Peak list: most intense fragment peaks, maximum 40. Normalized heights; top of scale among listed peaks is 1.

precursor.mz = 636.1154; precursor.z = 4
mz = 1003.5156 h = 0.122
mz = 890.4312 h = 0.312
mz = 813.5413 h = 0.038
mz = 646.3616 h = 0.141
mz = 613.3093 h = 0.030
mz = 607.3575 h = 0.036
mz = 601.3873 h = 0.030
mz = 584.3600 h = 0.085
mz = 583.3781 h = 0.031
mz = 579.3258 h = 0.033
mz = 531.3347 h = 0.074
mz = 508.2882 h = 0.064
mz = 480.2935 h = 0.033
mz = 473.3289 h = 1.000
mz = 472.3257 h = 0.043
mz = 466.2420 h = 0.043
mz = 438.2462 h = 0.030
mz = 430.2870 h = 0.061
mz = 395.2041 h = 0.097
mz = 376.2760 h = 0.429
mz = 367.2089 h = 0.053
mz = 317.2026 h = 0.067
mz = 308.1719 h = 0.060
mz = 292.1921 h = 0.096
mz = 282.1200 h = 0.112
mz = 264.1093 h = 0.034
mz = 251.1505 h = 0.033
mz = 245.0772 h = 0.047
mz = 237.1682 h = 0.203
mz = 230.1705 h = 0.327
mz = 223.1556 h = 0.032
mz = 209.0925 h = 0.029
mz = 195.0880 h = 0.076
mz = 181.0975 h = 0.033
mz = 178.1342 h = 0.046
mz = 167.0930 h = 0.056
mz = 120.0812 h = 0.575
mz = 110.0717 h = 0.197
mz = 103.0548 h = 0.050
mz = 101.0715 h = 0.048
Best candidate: [+229.1629]-SLTDEDLFAISGHILVQPK[+229.1629] [confident]
PTMs: a TMT 6/10/11-plex tag on the N-terminus and a TMT 6/10/11-plex tag on K19
Chemical formula: C110[13C]8H191N25[15N]2O34
Error: +2.7 ppm
Matched intensity: 87%
Cleavages seen: 10 of 18
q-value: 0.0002
From protein: Photosystem II extrinsic protein V (psbV, Q4G368)
Location: 133-151
Precursor neutral mass: 2540.432 Da
Residues the ladder does not order: E5-D6, F8-I14, L15-V16
Fragment annotation: imm Q (101.0715), imm H (110.0717), imm F (120.0812), internal GH-CO (167.0930), internal GH (195.0880), internal HI-CO (223.1556), intact tag (230.1705), y2²⁺ (237.1682), internal DE (245.0772), internal HI (251.1505), internal SGH-H2O (264.1093), internal SGH (282.1200), internal GHI (308.1719), b1 (317.2026), y1 (376.2760), internal ISGH (395.2041), b2 (430.2870), y2 (473.3289), b3 (531.3347), y3-H2O (583.3781), y3-NH3 (584.3600), y3 (601.3873), b4 (646.3616), y5 (813.5413), b6 (890.4312), b7 (1003.5156)

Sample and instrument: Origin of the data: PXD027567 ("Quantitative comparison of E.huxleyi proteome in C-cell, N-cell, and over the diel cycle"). Species of origin: Emiliania huxleyi. Digested with trypsin. The measurements used Q Exactive HF as the mass spectrometer and HCD for fragmentation.